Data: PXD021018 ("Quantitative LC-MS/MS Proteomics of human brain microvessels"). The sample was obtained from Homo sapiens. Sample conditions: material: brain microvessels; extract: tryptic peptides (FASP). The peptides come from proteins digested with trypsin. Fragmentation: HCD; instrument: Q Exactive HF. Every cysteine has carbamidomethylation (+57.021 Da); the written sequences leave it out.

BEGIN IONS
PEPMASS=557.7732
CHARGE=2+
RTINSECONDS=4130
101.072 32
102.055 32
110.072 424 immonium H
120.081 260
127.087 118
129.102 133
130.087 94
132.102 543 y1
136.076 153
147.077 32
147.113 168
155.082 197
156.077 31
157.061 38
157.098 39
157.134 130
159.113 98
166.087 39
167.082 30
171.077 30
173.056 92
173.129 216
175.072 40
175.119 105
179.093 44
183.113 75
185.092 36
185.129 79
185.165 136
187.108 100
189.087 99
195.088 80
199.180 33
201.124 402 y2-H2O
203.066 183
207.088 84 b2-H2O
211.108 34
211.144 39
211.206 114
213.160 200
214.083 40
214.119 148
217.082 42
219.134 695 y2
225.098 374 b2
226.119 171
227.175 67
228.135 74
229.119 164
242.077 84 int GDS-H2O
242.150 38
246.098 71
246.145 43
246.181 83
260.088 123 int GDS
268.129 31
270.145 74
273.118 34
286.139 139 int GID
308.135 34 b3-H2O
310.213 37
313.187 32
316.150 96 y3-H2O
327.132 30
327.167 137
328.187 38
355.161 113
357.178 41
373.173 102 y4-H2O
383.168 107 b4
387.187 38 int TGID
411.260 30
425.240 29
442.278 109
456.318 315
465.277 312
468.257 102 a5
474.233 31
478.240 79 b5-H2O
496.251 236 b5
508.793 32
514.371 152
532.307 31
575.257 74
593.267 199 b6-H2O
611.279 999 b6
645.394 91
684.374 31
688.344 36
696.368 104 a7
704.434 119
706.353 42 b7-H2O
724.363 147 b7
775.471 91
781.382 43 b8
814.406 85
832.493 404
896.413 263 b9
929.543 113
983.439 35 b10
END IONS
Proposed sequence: HSTGIDIGDSL (near certain)
PTMs: none; Monoisotopic mass: 1113.5302 Da; Mass error: +1.5 ppm; Intensity explained: 44%; Bonds covered: 8 of 10; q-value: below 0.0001; Protein's organism: Homo sapiens; Order taken from the database: H1-S2, T3-G4